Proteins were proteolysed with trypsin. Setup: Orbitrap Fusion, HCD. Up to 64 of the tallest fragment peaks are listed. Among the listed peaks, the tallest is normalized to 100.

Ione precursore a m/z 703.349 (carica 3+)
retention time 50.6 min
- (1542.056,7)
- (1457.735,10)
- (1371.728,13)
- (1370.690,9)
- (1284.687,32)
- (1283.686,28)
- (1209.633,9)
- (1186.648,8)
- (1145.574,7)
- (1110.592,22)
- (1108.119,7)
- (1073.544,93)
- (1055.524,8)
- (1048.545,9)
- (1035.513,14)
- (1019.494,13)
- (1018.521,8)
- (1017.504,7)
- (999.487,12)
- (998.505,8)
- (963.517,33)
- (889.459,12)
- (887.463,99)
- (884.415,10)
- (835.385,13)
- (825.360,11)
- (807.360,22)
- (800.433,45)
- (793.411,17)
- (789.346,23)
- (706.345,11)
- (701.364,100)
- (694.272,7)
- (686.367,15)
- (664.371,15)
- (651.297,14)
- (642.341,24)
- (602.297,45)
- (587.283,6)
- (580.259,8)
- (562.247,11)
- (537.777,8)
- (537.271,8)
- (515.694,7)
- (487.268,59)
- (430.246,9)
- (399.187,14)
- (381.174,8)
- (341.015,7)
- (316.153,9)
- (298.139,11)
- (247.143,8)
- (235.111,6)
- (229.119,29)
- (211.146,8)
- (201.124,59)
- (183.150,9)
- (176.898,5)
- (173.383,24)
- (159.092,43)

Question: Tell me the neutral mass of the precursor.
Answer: 2107.025 Da, the result of (m/z minus 1.00728) times 3.

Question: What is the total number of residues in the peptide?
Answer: The peptide has 19 residues.

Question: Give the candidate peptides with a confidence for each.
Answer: N(deam)LSTYASSPIWSVVDGPWK, probability 0.98

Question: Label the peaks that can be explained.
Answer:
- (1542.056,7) [unassigned]
- (1457.735,10) [y13]
- (1371.728,13) [unassigned]
- (1370.690,9) [y12]
- (1284.687,32) [y11 13C]
- (1283.686,28) [y11]
- (1209.633,9) [unassigned]
- (1186.648,8) [y10]
- (1145.574,7) [unassigned]
- (1110.592,22) [unassigned]
- (1108.119,7) [unassigned]
- (1073.544,93) [y9]
- (1055.524,8) [y9-H2O]
- (1048.545,9) [unassigned]
- (1035.513,14) [b10]
- (1019.494,13) [unassigned]
- (1018.521,8) [unassigned]
- (1017.504,7) [b10-H2O]
- (999.487,12) [unassigned]
- (998.505,8) [unassigned]
- (963.517,33) [unassigned]
- (889.459,12) [unassigned]
- (887.463,99) [y8]
- (884.415,10) [unassigned]
- (835.385,13) [unassigned]
- (825.360,11) [b8]
- (807.360,22) [b8-H2O]
- (800.433,45) [y7]
- (793.411,17) [unassigned]
- (789.346,23) [unassigned]
- (706.345,11) [unassigned]
- (701.364,100) [y6]
- (694.272,7) [unassigned]
- (686.367,15) [unassigned]
- (664.371,15) [unassigned]
- (651.297,14) [b6]
- (642.341,24) [y11^2]
- (602.297,45) [y5]
- (587.283,6) [unassigned]
- (580.259,8) [b5]
- (562.247,11) [b5-H2O]
- (537.777,8) [y9^2 13C]
- (537.271,8) [y9^2]
- (515.694,7) [unassigned]
- (487.268,59) [y4]
- (430.246,9) [y3]
- (399.187,14) [b4-H2O]
- (381.174,8) [unassigned]
- (341.015,7) [unassigned]
- (316.153,9) [b3]
- (298.139,11) [b3-H2O]
- (247.143,8) [unassigned]
- (235.111,6) [unassigned]
- (229.119,29) [b2]
- (211.146,8) [internal PI]
- (201.124,59) [a2]
- (183.150,9) [internal PI-CO]
- (176.898,5) [unassigned]
- (173.383,24) [unassigned]
- (159.092,43) [imm(W)]

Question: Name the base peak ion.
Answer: The peak at m/z 701.364 is y6: the last 6 residues (VDGPWK), charge 1+.

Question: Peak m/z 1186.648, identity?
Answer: Ion y10 is the peak at m/z 1186.648: the last 10 residues (IWSVVDGPWK), charge 1+.

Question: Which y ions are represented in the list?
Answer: y3, y4, y5, y6, y7, y8, y9, y10, y11, y12 and y13.